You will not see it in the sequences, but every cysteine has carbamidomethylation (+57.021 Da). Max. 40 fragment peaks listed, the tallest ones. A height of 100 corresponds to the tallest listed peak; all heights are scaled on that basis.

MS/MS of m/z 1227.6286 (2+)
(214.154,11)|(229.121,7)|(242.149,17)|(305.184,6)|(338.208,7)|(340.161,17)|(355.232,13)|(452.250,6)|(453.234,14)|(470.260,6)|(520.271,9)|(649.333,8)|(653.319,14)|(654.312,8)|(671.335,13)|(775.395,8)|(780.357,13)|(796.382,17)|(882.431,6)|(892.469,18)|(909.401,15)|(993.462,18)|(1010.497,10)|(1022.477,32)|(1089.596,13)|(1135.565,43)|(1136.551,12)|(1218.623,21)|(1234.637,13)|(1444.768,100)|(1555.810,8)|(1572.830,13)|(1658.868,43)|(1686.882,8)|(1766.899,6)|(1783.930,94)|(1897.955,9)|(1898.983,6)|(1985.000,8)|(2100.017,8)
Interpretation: QLIDSNPNQPLVILEMESGASAK 99%
Elemental formula: C105H176N28O37S; Precursor mass error: -1.9 ppm; Intensity explained: 84%; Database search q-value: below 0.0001; Taxon: Cricetulus griseus; Residues whose order the peaks leave open: Q1-L2, P10-L11, M16-E17, S18-A20, S21-K23
Labelled peaks:
214.154: a2
242.149: b2
305.184: y3
338.208: b3-NH3
340.161: internal PNQ
355.232: b3
452.250: b4-H2O
453.234: b4-NH3
470.260: b4
520.271: y6
653.319: b6-H2O
654.312: b6-NH3
671.335: b6
780.357: y8
882.431: b8
892.469: y17++
909.401: y9
993.462: b9-NH3
1010.497: b9
1022.477: y10
1135.565: y11
1218.623: prec-H2O++
1234.637: y12
1444.768: y14
1555.810: y15-NH3
1572.830: y15
1686.882: y16
1766.899: y17-NH3
1783.930: y17
1897.955: y18
1985.000: y19
2100.017: y20

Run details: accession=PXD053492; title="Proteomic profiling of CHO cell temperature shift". Origin (species): Cricetulus griseus. Experimental condition: strain: CHO-K1 (monoclonal antibody producing); material: cells; medium: SFM-II; treatment: 37 °C (no shift). Digestion: trypsin. MS instrument: Orbitrap Eclipse | fragmentation: HCD.